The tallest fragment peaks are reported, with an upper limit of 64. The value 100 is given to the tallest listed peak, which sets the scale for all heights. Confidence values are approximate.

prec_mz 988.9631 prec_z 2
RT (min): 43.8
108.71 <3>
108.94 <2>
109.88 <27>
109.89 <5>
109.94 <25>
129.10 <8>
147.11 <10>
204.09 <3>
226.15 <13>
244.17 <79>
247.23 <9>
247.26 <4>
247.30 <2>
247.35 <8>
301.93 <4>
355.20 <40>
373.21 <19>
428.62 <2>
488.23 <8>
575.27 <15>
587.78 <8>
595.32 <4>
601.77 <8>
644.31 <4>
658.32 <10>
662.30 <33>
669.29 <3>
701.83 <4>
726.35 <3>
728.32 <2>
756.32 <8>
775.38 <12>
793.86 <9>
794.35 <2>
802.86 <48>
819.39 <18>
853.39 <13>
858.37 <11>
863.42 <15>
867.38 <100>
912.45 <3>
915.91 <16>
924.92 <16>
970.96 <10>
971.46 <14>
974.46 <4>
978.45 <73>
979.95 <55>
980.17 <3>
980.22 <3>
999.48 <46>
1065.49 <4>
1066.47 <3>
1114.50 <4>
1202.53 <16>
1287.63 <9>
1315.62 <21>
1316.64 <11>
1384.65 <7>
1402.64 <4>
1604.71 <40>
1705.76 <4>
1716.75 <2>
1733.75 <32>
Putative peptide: (-17.03)-QVEVRMHDSHLSSDEPK
Certainty: 99%
Molecular formula: C82H129N25O30S
Error: +3.0 ppm
Intensity explained: 79%
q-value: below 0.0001
Protein: Excitatory amino acid transporter 2 (Slc1a2, P43006)
Residues: 13-29
Organism: Mus musculus
Observed mass: 1975.912 Da
Residues whose order the peaks leave open: Q1-E3, V4-R5, M6-H7
Marked peaks: 147.11 = y1, 244.17 = y2, 373.21 = y3, 488.23 = y4, 575.27 = y5, 662.30 = y6, 775.38 = y7, 912.45 = y8, 999.48 = y9, 1114.50 = y10, 819.39 = y14 2+, 595.32 = b5, 863.42 = b7, 978.45 = b8, 1202.53 = b10, 601.77 = b10 2+, 1315.62 = b11, 658.32 = b11 2+, 1402.64 = b12, 701.83 = b12 2+, 1604.71 = b14, 802.86 = b14 2+, 1733.75 = b15, 867.38 = b15 2+, 915.91 = b16 2+, 129.10 = y1-H2O, 226.15 = y2-H2O, 355.20 = y3-H2O, 1384.65 = b12-H2O, 793.86 = b14-H2O 2+, 794.35 = b14-NH3 2+, 858.37 = b15-H2O 2+, 1287.63 = a11, 1705.76 = a15, 979.95 = p-H2O 2+

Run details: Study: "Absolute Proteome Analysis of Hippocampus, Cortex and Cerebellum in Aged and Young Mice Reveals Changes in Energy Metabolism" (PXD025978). The sample material stems from Mus musculus. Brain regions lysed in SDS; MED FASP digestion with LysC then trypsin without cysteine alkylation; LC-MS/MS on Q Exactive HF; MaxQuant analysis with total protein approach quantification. Sample details: strain: C57BL/10J; extract: SDS lysate, MED FASP LysC and trypsin digest. Cleavage enzyme: trypsin. Mass spectrometer: Q Exactive HF. Fragmentation method: HCD.